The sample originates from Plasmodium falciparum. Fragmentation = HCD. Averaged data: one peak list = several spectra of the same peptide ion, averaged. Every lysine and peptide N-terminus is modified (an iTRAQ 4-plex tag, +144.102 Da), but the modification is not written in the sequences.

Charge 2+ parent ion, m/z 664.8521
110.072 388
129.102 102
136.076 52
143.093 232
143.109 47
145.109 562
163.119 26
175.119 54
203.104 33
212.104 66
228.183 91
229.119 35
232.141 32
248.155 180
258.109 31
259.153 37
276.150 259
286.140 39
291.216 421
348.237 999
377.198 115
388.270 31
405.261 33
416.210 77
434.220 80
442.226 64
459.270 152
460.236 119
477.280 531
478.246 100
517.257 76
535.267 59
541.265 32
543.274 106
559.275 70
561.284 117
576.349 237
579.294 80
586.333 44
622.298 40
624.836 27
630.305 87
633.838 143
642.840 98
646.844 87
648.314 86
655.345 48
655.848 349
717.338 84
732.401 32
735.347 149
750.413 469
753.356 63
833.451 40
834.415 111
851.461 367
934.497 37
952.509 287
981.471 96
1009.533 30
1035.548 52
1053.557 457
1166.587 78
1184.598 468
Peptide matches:
* MTTTSSVEGK, 0.99
Mods: only the fixed ones
Theoretical neutral mass: 1327.6897 Da
Explained intensity: 69%
Order not shown by the fragments: none
Matched peaks: 145.109 cleaved tag, 203.104 internal TT, 229.119 internal VE, 248.155 a1, 276.150 b1, 286.140 internal VEG, 291.216 y1, 348.237 y2, 377.198 b2, 459.270 y3-18, 460.236 b3-18, 477.280 y3, 478.246 b3, 561.284 b4-18, 576.349 y4, 579.294 b4, 648.314 b5-18, 655.848 p-18^2+, 732.401 y6-18, 735.347 b6-18, 750.413 y6, 753.356 b6, 833.451 y7-18, 834.415 b7-18, 851.461 y7, 934.497 y8-18, 952.509 y8, 981.471 b8, 1035.548 y9-18, 1053.557 y9